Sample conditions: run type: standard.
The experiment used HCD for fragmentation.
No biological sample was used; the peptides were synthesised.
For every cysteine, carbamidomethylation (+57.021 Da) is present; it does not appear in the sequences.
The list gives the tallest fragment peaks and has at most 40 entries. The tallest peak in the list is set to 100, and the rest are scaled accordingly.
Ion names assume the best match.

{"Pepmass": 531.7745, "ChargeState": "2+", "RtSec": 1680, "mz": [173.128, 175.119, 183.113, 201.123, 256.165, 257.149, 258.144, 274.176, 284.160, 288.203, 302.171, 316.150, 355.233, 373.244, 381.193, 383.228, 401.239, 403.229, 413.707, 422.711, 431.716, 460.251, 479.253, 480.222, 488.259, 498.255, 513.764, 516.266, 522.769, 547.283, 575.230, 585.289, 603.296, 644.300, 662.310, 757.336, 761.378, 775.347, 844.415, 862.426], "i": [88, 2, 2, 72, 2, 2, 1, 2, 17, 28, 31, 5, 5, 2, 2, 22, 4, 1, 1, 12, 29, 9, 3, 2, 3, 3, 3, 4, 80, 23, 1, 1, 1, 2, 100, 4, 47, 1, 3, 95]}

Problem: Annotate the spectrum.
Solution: [(173.128, "a2"), (175.119, "y1"), (183.113, "b2-H2O"), (201.123, "b2"), (274.176, "a3"), (284.160, "b3-H2O"), (288.203, "y2"), (302.171, "b3"), (316.150, "TVD internal"), (373.244, "a4"), (381.193, "y7 2+"), (383.228, "b4-H2O"), (401.239, "b4"), (403.229, "y3"), (422.711, "y8-H2O 2+"), (431.716, "y8 2+"), (460.251, "y4"), (479.253, "y9-H2O 2+"), (488.259, "y9 2+"), (498.255, "b5-H2O"), (516.266, "b5"), (522.769, "precursor-H2O 2+"), (547.283, "y5"), (585.289, "b6-H2O"), (603.296, "b6"), (644.300, "y6-H2O"), (662.310, "y6"), (757.336, "b8-H2O"), (761.378, "y7"), (775.347, "b8"), (844.415, "y8-H2O"), (862.426, "y8")]

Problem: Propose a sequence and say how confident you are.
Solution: SLTVDSGDIR [secure]

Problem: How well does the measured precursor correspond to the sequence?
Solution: Using the theoretical m/z of 531.7749, one obtains an error of -0.8 ppm.